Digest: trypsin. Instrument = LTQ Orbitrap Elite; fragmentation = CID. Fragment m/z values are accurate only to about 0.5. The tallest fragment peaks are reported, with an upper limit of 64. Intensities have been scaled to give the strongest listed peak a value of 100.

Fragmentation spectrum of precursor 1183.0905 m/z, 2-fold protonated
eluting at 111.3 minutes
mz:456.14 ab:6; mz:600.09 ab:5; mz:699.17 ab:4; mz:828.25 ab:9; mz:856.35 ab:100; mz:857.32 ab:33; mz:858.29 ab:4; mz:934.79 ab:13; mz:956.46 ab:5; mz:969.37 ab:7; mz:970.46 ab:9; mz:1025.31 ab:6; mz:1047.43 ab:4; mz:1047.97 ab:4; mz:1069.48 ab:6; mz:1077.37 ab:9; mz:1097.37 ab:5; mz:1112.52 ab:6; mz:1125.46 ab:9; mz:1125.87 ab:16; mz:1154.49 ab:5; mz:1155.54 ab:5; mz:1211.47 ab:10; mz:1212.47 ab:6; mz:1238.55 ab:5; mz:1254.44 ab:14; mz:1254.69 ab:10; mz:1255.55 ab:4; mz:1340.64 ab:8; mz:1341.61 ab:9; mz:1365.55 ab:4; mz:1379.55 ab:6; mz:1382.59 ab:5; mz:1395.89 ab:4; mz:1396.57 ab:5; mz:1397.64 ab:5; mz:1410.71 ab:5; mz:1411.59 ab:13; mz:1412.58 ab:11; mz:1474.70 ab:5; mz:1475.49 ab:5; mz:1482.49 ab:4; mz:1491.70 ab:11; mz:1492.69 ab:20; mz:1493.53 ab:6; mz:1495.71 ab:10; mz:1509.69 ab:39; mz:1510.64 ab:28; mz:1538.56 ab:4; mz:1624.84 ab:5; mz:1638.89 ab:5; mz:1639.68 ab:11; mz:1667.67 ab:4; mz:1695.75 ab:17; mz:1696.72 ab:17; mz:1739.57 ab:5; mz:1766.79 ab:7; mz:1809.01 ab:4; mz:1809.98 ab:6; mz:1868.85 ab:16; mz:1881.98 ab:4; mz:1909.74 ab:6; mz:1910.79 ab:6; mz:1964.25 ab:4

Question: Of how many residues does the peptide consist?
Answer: Length: 24 residues.

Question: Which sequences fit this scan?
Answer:
#1 DGVGDLLGGGLAENQIPMGDALPR | 99%

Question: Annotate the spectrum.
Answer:
| m/z | ion |
|---|---|
| 856.35 | y8 |
| 1509.69 | b16 |
| 857.32 | y8 M+1 |
| 1510.64 | b16 M+1 |
| 1492.69 | b16-NH3 |
| 1696.72 | y17 M+1 |
| 1695.75 | y17 |
| 1125.87 | y23²⁺ |
| 1411.59 | y13 |
| 1491.70 | b16-H2O |
| 1412.58 | y13 M+1 |
| 1211.47 | y11 |
| 1340.64 | y12 |
| 969.37 | y9 |
| 1766.79 | a19 |
| 1910.79 | b20 M+1 |
| 1909.74 | b20 |
| 456.14 | y4 |
| 1379.55 | b15-NH3 |
| 1493.53 | b16-NH3 M+1 |
| 1212.47 | y11 M+1 |
| 1025.31 | b12 |
| 1638.89 | y16 |
| 1154.49 | b13 |
| 1397.64 | b15 M+1 |
| 1396.57 | b15 |
| 1047.43 | y21²⁺ |

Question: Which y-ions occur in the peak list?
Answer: y4, y8, y9, y11, y12, y13, y16, y17, y21 and y23.